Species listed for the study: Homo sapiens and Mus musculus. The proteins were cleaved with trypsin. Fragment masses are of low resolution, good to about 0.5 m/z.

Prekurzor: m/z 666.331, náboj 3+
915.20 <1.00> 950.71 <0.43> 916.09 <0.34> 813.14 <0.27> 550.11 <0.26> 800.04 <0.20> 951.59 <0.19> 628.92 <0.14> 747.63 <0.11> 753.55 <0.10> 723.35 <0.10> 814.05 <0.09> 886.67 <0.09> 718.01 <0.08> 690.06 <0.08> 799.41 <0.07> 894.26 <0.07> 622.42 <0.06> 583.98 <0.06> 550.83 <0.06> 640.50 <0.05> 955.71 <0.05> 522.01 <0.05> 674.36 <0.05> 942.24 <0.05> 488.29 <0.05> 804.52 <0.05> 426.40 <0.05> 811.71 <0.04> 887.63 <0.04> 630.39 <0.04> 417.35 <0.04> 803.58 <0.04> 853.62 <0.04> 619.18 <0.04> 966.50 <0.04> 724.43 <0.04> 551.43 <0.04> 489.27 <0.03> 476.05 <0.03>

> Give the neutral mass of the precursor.
By the relation M = (m/z − 1.00728) × 3, M is 1995.971 Da.

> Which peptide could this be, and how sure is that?
1. PAGFMDVISIDKTGENFR	confident, 99%

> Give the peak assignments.
583.98 y10 2+, 619.18 b6, 622.42 y5, 628.92 b12-H2O 2+, 640.50 y11 2+, 690.06 y12 2+, 723.35 y6, 724.43 y6 13C, 747.63 y13 2+, 813.14 y14 2+, 886.67 y15 2+, 915.20 y16 2+, 950.71 y17 2+, 966.50 y8

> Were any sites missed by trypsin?
Yes, 1: after K12.

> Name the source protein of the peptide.
Small ribosomal subunit protein eS4, X isoform (RPS4X, P62701, Homo sapiens), residues 83 to 100.

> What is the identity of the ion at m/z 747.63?
Identity of m/z 747.63: y13 2+ - the last 13 residues (DVISIDKTGENFR), charge 2+.

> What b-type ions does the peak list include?
b6.